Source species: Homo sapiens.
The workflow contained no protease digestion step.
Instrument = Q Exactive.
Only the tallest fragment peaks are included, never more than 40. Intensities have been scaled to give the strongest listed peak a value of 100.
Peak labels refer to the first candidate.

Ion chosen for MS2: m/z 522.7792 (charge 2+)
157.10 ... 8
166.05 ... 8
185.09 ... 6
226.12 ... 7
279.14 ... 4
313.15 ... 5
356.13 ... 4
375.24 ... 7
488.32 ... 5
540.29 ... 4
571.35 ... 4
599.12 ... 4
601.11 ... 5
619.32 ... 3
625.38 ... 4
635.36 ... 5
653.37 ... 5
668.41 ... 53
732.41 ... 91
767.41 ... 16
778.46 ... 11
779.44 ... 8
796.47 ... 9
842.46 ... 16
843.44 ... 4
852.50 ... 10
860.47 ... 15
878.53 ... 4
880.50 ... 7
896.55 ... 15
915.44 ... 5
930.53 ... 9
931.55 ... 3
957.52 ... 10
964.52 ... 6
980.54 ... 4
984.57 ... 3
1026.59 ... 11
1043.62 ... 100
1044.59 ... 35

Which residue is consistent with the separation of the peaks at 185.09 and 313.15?
Measured gap 128.06 versus residue mass 128.06: a match to glutamine (Q).

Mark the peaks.
a2 157.10, b2 185.09, b3 313.15, y3 375.24, y4 488.32, y5-CH4SO 571.35, y5 635.36, y6-CH4SO 668.41, y6 732.41, y7-CH4SO 796.47, y7-H2O 842.46, y7-NH3 843.44, y7 860.47, y8 957.52

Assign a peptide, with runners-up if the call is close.
SPQPM[Oxidation]ISRL (firm, 99%)

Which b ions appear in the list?
b2 and b3.